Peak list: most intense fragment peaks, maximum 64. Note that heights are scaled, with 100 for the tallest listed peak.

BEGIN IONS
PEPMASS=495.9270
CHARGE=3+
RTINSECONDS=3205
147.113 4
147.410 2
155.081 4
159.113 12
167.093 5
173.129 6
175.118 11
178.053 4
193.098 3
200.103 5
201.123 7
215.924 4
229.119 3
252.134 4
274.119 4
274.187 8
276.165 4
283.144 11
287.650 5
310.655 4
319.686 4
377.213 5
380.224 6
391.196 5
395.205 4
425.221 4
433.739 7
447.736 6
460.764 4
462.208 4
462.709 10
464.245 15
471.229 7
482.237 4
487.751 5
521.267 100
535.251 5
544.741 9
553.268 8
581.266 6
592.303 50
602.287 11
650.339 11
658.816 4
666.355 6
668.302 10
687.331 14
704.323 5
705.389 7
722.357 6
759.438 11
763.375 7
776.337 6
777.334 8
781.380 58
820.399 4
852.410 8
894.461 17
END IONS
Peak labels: y1 (175.12), y2 (276.17), y3 (377.21), y4 (464.25), y5 (521.27), y6 (592.30), y7 (705.39), b2 (201.12), b3 (395.21), b4 (482.24), b5 (553.27), b6 (666.36), b7 (781.38), b7²⁺ (391.20), b8 (894.46), b8²⁺ (447.74), y5-H2O²⁺ (252.13), y6-H2O²⁺ (287.65), b7-H2O (763.38), a2 (173.13), int LD (229.12)
Peptide matches:
* LSH(+57.02)SALDLAGSTTR: 75%
* (+57.02)-LSHSALDLAGSTTR: 15%
Precursor neutral mass: 1484.759 Da

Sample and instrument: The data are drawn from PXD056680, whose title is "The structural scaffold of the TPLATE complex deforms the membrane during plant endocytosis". The sample was prepared from Arabidopsis thaliana. Digestion protease: trypsin.